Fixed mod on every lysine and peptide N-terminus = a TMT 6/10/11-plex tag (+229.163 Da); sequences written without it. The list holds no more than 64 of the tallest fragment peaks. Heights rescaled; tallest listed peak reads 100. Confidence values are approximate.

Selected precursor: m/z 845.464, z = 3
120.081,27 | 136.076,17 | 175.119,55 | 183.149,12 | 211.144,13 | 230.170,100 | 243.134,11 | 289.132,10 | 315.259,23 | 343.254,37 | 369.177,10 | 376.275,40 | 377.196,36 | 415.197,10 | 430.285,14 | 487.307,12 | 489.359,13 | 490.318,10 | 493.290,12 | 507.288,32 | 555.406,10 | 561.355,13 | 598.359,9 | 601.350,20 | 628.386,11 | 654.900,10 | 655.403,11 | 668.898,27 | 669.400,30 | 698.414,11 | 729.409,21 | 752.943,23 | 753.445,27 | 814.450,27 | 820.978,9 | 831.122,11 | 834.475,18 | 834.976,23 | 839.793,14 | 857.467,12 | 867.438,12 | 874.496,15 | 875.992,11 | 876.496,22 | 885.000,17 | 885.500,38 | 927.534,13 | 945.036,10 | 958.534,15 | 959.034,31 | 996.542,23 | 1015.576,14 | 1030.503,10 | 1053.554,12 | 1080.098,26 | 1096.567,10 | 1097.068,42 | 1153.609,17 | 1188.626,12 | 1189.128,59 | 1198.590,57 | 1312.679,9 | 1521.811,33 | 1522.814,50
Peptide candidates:
1) LSGNQQRPLLPAYTFLEAMR	almost certain
Mods: only the fixed ones; Formula: C111[13C]4H185N30[15N]O31S; Share of listed intensity explained: 65%; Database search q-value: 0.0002; Protein match: GH19483p (Dmel\CG9581, Q9W5W7); Protein positions: 247-266; Measured neutral mass: 2533.370 Da; Residues the ladder does not order: P8-L10, P11-A12, L16-E17, A18-M19
Peak labels:
y1 +R	175.119
y3 +AM	377.196
y7	867.438
y8 +Y	1030.503
y10 +PA	1198.590
y13 +PLL	1521.811
y19^2	1096.567
b1 +L	343.254
b2 +S	430.285
b3 +G	487.307
b4 +N	601.350
b5 +Q	729.409
b6 +Q	857.467
b7^2 +R	507.288
b10^2 +PLL	668.898
b12^2 +PA	752.943
b13^2 +Y	834.475
b14^2 +T	885.000
b15^2 +F	958.534
y2-NH3	289.132
b7-NH3	996.542
b14-H2O^2	875.992
a1	315.259
precursor-NH3^3	839.793
int(PL-CO)	183.149
int(PL)	211.144
int(LE)	243.134
imm(F)	120.081
imm(Y)	136.076
cleaved tag	230.170
b10^2 iso1	669.400
b12^2 iso1	753.445
b13^2 iso1	834.976
b14-H2O^2 iso1	876.496
b15^2 iso1	959.034
y13 iso1	1522.814

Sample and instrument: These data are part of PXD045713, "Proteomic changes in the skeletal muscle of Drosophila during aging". The sample was prepared from Drosophila melanogaster. Enzyme used for proteolysis: trypsin. Setup: Orbitrap Fusion, HCD.